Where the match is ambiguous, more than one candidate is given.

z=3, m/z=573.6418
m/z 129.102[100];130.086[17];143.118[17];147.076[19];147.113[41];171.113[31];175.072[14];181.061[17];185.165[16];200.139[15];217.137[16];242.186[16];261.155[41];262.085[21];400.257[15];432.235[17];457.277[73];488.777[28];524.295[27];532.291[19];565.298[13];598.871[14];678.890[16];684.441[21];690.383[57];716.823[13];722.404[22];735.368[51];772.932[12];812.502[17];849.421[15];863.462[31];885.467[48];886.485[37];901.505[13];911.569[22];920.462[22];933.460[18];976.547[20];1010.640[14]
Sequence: SSTSC(+57.02)SVVVQGVKPGVK (prob. 99%)
Calculated mass: 1717.9033 Da | Error: +0.2 ppm | Intensity explained: 33% | Bond coverage: 10 of 16 | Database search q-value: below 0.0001 | Order not fixed by the main ion series: S6-V7, G11-K13, P14-V16
Explained peaks:
147.113	y1
400.257	y4
684.441	y7
812.502	y8
911.569	y9
1010.640	y10
598.871	y12++
678.890	y13++
722.404	y14++
772.932	y15++
175.072	b2
129.102	y1-H2O
130.086	y1-NH3
147.076	a2
Likely also present: VALKYDPVNK (2+, m/z 573.83): b2 171.113, y2 261.155, y4 457.277, b6 690.383, y6 735.368, y7 863.462, y8 976.547

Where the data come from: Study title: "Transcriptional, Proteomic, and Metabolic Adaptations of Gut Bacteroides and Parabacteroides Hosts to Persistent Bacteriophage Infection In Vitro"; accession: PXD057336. The digest was prepared with trypsin. For these measurements the instrument was Orbitrap Exploris 480 and fragmentation was done by HCD.